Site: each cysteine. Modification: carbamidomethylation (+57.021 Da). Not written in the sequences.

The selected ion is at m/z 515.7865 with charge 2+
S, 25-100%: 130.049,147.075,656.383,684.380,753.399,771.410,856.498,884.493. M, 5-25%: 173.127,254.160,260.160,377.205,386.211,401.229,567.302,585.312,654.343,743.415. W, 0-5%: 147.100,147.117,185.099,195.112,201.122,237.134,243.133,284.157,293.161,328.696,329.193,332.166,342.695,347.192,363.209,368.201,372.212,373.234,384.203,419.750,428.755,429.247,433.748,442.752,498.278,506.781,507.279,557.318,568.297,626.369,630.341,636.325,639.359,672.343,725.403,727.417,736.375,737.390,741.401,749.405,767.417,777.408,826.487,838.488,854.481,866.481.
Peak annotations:
147.075 y1
884.493 b8
771.410 b7
856.498 a8
753.399 b7-H2O
130.049 y1-NH3
684.380 b6
656.383 a6
260.160 y2
743.415 a7
254.160 b2
585.312 b5
377.205 b7-H2O 2+
386.211 b7 2+
401.229 b3
173.127 internal-SL-CO
567.302 b5-H2O
384.203 b3-NH3
243.133 y2-NH3
347.192 y3
237.134 b2-NH3
201.122 internal-SL
557.318 a5
433.748 b8-H2O 2+
866.481 b8-H2O
442.752 b8 2+
373.234 a3
293.161 b5 2+
507.279 p-NH3 2+
777.408 y7
284.157 b5-H2O 2+
342.695 b6 2+
630.341 y6
498.278 b4
506.781 p-H2O 2+
Likeliest peptide: PRFPSVSLQ, 99%
Molecular formula: C47H75N13O13
Calculated mass: 1029.5607 Da
Error: -2.2 ppm
Intensity explained: 89%
Bond coverage: 7 of 8
Source protein: Proline-rich protein 4 (PRR4, Q16378)
Location: 105-113
Protein's organism: Homo sapiens

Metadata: Organism of origin: Homo sapiens. Recorded for this sample: material: tear fluid; extract: endogenous peptides (10 kDa filtrate). Prep note: protease digestion skipped. Spectra from Orbitrap Eclipse, fragmentation method HCD.